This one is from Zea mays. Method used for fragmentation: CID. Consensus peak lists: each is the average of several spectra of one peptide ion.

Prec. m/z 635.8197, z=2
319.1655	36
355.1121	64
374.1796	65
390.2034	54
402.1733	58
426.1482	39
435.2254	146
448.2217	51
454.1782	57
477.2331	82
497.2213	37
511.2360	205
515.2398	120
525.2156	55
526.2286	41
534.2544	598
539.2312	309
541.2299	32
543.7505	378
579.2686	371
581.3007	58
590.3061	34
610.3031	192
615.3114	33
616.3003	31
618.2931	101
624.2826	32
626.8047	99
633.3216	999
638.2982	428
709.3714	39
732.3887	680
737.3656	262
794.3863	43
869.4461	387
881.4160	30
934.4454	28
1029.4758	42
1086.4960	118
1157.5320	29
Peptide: LAGC[Carbamidomethyl]HVVGSAGSR
Posterior probability: 0.99
Lower-ranked matches: n/a
Mods: carbamidomethylation on C4 | Monoisotopic mass: 1269.6248 Da | Explained intensity: 93% | Bonds covered: 10 of 12 | Order not shown by the fragments: G11-R13
Peak labels:
y3: 319.1655
int GC[Carbamidomethyl]H: 355.1121
a4: 374.1796
y4: 390.2034
b4: 402.1733
int AGC[Carbamidomethyl]H: 426.1482
y9++: 435.2254
int GC[Carbamidomethyl]HV: 454.1782
y5: 477.2331
a5: 511.2360
y10++: 515.2398
y6: 534.2544
b5: 539.2312
y11++: 543.7505
y12++: 579.2686
a6: 610.3031
y7-H2O: 615.3114
y7-NH3: 616.3003
precursor-H2O++: 626.8047
y7: 633.3216
b6: 638.2982
a7: 709.3714
y8: 732.3887
b7: 737.3656
b8: 794.3863
y9: 869.4461
b9: 881.4160
b10-H2O: 934.4454
y10: 1029.4758
y11: 1086.4960
y12: 1157.5320